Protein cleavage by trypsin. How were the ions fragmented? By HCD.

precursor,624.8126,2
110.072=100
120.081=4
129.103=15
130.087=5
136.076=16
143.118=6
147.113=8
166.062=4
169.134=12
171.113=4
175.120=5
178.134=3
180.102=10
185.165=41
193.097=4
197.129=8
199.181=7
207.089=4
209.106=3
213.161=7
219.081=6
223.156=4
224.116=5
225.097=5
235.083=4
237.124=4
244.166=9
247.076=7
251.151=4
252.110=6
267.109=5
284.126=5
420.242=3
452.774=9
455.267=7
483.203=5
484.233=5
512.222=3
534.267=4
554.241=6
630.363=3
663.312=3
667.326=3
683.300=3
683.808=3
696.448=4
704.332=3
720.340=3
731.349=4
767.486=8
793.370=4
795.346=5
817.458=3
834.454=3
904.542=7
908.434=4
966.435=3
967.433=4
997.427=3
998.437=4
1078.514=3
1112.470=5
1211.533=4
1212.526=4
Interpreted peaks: 175.120 y1, 630.363 y6, 834.454 y8, 1078.514 y10, 171.113 b2, 143.118 a2, 120.081 immonium F
Shortlist: {"AVDEGFVTPSAR": "90%"}
Formula: C54H85N15O19
Theoretical neutral mass: 1247.6146 Da
Precursor error: -3.2 ppm
Intensity explained: 6%
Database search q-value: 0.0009
Residues the ladder does not order: A1-V2, D3-E4, G5-F6, V7-A11